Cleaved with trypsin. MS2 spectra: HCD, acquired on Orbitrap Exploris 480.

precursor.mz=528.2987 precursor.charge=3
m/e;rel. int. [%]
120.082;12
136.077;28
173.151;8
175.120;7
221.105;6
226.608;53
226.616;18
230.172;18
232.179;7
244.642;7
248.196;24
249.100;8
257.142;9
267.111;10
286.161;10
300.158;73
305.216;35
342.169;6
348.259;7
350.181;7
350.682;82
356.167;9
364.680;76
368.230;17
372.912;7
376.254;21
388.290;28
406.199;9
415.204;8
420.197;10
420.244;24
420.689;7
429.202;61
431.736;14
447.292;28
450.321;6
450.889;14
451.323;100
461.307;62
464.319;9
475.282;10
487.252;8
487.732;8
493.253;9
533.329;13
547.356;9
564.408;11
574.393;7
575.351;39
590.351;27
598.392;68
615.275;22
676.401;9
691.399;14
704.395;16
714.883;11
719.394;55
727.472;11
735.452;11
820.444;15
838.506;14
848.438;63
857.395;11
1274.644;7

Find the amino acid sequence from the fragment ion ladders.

The precursor at m/z 528.2987 with charge 3+ has a neutral mass of 1581.874 Da.

y series from the C-terminal end, starting value H2O + H+ (19.018):
y1 451.323: +432.305 = K(+304.21)
y2 598.392: +147.069 = F
y3 735.452: +137.060 = H
Last y -> MH+ (whole peptide): 847.43 = a gap of unknown composition

b series, read from the N-terminus, beginning at a proton (1.007):
b1 420.244: +419.237 = D with the terminal +304.21
b2 533.329: +113.085 = L/I
b3 590.351: +57.022 = G
b4 719.394: +129.043 = E
b5 848.438: +129.044 = E
The whole peptide (MH+ - H2O) lies 716.43 above the last b ion, matching a gap of unknown composition

Record: peptide (tmtpro)-DLGEEHFK(tmtpro), matched; mass 1581.865 Da, calculated. The steps do not tell L from I, so the letters chosen there are not shown by the ladders.

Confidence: near certain
Matched peaks: [(451.323, "y1"), (598.392, "y2"), (735.452, "y3"), (368.230, "y3(2+)"), (420.244, "b1"), (533.329, "b2"), (590.351, "b3"), (719.394, "b4"), (848.438, "b5"), (493.253, "b6(2+)"), (691.399, "a4"), (820.444, "a5"), (300.158, "int. LGE"), (429.202, "int. LGEE"), (120.082, "immonium F"), (305.216, "intact tag")]